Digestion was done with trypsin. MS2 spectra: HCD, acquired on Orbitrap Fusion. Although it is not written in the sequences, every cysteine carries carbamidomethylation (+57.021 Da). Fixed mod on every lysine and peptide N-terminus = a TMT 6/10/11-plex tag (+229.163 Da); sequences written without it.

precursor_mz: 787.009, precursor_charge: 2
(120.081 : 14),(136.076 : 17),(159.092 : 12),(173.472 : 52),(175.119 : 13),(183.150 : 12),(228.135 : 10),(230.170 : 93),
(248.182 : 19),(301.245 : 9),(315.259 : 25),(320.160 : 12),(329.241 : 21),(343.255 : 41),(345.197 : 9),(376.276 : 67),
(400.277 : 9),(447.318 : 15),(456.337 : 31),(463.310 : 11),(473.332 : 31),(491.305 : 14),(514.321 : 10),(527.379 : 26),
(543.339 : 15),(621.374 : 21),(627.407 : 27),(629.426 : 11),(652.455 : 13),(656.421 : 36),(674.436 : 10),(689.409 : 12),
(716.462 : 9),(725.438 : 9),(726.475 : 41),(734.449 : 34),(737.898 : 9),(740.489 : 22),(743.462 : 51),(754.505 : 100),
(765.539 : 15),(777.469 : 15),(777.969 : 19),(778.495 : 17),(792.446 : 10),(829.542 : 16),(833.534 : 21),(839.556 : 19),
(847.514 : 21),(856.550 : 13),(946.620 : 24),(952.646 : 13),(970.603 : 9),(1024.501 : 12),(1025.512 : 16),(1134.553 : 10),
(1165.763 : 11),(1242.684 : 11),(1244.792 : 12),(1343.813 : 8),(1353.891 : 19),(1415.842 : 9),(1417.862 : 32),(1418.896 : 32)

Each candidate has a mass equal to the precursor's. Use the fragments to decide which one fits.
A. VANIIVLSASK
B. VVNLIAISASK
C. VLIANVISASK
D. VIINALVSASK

Candidate A. Series b and y, matched ions: 13 for A, 8 for B, 10 for C and 8 for D.

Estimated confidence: 99%
Assigned peaks: 230.170 -> intact tag | 301.245 -> a1 | 329.241 -> b1 | 376.276 -> y1 | 400.277 -> b2 | 463.310 -> y2 | 514.321 -> b3 | 621.374 -> y4 | 627.407 -> b4 | 716.462 -> y5-18 | 740.489 -> b5 | 778.495 -> parent-17(2+) | 833.534 -> y6 | 839.556 -> b6 | 946.620 -> y7 | 952.646 -> b7 | 1244.792 -> y10